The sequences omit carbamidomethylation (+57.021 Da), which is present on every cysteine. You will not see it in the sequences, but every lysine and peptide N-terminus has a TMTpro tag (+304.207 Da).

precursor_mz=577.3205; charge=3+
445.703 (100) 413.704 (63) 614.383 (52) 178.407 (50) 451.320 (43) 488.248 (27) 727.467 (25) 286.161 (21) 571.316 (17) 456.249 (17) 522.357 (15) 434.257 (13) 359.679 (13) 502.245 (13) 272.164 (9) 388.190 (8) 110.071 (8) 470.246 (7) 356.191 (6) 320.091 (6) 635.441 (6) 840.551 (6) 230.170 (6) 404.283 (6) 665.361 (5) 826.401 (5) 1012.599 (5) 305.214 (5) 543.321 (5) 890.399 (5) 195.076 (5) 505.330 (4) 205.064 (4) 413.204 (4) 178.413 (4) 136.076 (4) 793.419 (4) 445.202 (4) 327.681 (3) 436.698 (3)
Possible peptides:
#1 EHM(+15.99)GDILYK (0.99)
Modifications: oxidation on M3
Molecular formula: C65[13C]14H126N14[15N]4O22S
Theoretical neutral mass: 1728.9366 Da
Bond coverage: 8 of 8
Taxon: Homo sapiens
Measured neutral mass: 1728.940 Da
Residues whose order the peaks leave open: none
Peak assignments: 110.07 = imm H | 136.08 = imm Y | 205.06 = internal M(+15.99)G | 286.16 = b2 2+ | 305.21 = tag ion | 320.09 = internal M(+15.99)GD | 359.68 = b3 2+ | 388.19 = b4 2+ | 434.26 = b1 | 436.70 = b5-H2O 2+ | 445.70 = b5 2+ | 451.32 = y1 | 502.25 = b6 2+ | 543.32 = a2 | 571.32 = b2 | 614.38 = y2 | 727.47 = y3 | 826.40 = b5-CH4SO | 840.55 = y4 | 890.40 = b5 | 1012.60 = y6

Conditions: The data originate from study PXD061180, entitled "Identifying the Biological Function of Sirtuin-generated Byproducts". Origin (species): Homo sapiens. The digest was prepared with trypsin. Spectra from Orbitrap Fusion Lumos, fragmentation method HCD.